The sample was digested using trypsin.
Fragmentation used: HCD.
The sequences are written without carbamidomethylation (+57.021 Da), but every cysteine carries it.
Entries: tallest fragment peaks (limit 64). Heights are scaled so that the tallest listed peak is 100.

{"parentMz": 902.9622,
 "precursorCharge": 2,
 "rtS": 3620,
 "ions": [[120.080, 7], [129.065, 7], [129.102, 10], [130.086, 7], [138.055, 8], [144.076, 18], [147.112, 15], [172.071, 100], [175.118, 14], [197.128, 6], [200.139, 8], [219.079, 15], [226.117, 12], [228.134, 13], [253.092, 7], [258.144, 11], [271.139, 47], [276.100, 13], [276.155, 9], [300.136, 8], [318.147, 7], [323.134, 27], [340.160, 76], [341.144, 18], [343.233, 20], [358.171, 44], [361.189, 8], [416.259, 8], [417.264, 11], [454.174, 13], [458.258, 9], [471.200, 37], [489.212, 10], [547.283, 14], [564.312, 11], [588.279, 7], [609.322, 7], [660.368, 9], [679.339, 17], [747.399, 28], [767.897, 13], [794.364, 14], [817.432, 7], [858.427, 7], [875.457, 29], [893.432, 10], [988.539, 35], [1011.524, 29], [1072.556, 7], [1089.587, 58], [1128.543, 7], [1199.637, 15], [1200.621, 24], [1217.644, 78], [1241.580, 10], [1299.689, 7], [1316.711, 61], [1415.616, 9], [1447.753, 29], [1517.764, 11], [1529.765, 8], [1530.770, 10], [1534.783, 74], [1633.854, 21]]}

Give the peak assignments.
129.102 → y1-18
130.086 → y1-17
144.076 → a1
147.112 → y1
172.071 → b1
200.139 → internal VQ-28
219.079 → internal SM
228.134 → internal VQ
258.144 → y2-18
271.139 → b2
276.155 → y2
300.136 → internal VSM-18
318.147 → internal VSM
340.160 → b3-18
341.144 → b3-17
358.171 → b3
471.200 → b4-18
489.212 → b4
547.283 → y4
588.279 → b5
609.322 → y10(2+)
660.368 → y5
747.399 → y6
767.897 → y13(2+)
817.432 → y14(2+)
858.427 → y7-17
875.457 → y7
988.539 → y8
1072.556 → y9-17
1089.587 → y9
1199.637 → y10-18
1200.621 → y10-17
1217.644 → y10
1299.689 → y11-17
1316.711 → y11
1447.753 → y12
1517.764 → y13-17
1529.765 → b13
1530.770 → b13 isotope
1534.783 → y13
1633.854 → y14

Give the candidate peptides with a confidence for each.
(+43.01)-QVSMVQTLQSLRDEK
Match confidence: 99%
Other contenders: -

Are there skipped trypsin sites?
1 left uncut: after R12.

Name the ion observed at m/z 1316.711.
At m/z 1316.711 the ion is y11, which denotes the last 11 residues (VQTLQSLRDEK), charge 1+.

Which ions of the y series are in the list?
y1, y2, y4, y5, y6, y7, y8, y9, y10, y11, y12, y13 and y14.

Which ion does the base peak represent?
m/z: 172.071 | Ion: b1 | Description: the first residue (Q), charge 1+